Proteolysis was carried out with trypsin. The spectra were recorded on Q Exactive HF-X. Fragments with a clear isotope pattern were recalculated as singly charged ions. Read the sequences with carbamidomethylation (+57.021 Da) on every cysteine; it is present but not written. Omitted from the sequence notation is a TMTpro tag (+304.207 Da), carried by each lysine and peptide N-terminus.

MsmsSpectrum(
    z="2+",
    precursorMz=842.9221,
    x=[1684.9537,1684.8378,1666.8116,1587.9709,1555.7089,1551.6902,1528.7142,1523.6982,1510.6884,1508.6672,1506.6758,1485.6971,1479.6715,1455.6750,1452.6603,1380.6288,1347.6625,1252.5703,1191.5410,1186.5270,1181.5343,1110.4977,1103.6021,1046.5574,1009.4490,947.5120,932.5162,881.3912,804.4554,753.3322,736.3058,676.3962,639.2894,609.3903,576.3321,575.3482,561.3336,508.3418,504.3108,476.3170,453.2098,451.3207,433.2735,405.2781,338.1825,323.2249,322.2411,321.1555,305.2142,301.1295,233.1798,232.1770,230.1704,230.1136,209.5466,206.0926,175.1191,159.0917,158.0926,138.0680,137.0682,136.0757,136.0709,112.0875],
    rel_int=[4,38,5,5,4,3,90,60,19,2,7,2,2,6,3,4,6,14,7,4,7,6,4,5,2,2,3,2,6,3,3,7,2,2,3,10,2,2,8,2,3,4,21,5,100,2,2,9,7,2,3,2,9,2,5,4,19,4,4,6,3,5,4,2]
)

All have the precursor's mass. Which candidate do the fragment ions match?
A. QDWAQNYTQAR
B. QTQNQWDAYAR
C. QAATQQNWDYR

C fits best. Looking at matched b and y ions, we get 3 for A, 3 for B and 18 for C.

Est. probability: 0.99
What each peak is:
- 338.1825: y2+
- 1684.8378: parent+
- 433.2735: b1+
- 175.1191: y1+
- 1252.5703: y10+
- 575.3482: b3+
- 321.1555: y2-NH3+
- 504.3108: b2+
- 305.2142: whole tag
- 676.3962: b4+
- 1181.5343: y9+
- 1110.4977: y8+
- 804.4554: b5+
- 1347.6625: b9+
- 405.2781: a1+
- 136.0757: imm(Y)
- 1046.5574: b7+
- 159.0917: imm(W)
- 158.0926: y1-NH3+
- 753.3322: y5+
- 453.2098: y3+
- 932.5162: b6+
- 736.3058: y5-NH3+
- 1009.4490: y7+
- 112.0875: imm(R-NH3)
- 881.3912: y6+
- 230.1136: TQ internal
- 639.2894: y4+
- 301.1295: NW internal
- 476.3170: a2+